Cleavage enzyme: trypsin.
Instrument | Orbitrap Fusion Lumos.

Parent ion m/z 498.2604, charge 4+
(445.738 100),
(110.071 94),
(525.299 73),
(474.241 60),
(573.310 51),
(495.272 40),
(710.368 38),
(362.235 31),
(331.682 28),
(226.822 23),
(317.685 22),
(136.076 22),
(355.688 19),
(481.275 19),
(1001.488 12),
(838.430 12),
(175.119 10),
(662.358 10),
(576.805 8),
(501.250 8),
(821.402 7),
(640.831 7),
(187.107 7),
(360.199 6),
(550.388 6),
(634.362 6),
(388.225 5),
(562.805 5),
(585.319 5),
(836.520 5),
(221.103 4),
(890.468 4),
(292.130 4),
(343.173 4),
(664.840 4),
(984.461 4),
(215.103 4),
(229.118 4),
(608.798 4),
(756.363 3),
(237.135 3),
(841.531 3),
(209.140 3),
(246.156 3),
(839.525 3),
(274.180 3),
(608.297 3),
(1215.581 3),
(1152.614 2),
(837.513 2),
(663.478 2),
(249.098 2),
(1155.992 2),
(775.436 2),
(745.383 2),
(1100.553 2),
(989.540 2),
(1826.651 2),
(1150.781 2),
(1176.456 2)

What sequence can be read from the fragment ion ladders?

Precursor m/z 498.2604, charge 4+, neutral mass 1989.012 Da.

y series, read from the C-terminus, beginning at water plus a proton (19.018):
y1 175.119: +156.101 = R
y2 246.156: +71.037 = A
y3 360.199: +114.043 = N
y4 474.241: +114.042 = N
y5 573.310: +99.069 = V
y6 710.368: +137.058 = H
y7 838.430: +128.062 = Q
y8 1001.488: +163.058 = Y
y9 1100.553: +99.065 = V
y10 1215.581: +115.028 = D
Subtracting the last y ion from MH+: 774.44 = unidentified residues

b series, N-terminal end first, starting from the mass of a proton (1.007):
b1 362.235: +361.228 = G with the terminal +304.21
b2 525.299: +163.064 = Y
b3 662.358: +137.059 = H
b4 775.436: +113.078 = L/I
b5 890.468: +115.032 = D
b6 989.540: +99.072 = V

The peptide (tmtpro)-GYHLDVYQHVNNAR is the match, with a theoretical mass of 1989.014 Da. The steps do not tell L from I, so the letters chosen there are not shown by the ladders.

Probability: 0.99
Labelled peaks: y1 at 175.119, y2 at 246.156, y3 at 360.199, y4 at 474.241, y5 at 573.310, y6 at 710.368, y6++ at 355.688, y7 at 838.430, y8 at 1001.488, y8++ at 501.250, y9 at 1100.553, y10 at 1215.581, y10++ at 608.297, y11++ at 664.840, b1 at 362.235, b2 at 525.299, b3 at 662.358, b3++ at 331.682, b4 at 775.436, b4++ at 388.225, b5 at 890.468, b5++ at 445.738, b6 at 989.540, b6++ at 495.272, b7++ at 576.805, b8++ at 640.831, y3-NH3 at 343.173, y7-NH3 at 821.402, y8-NH3 at 984.461, a3 at 634.362, internal-DV-CO at 187.107, internal-HV-CO at 209.140, internal-DV at 215.103, internal-LD at 229.118, internal-HV at 237.135, internal-YQ at 292.130, imm. H at 110.071, imm. Y at 136.076, y10++ M+1 at 608.798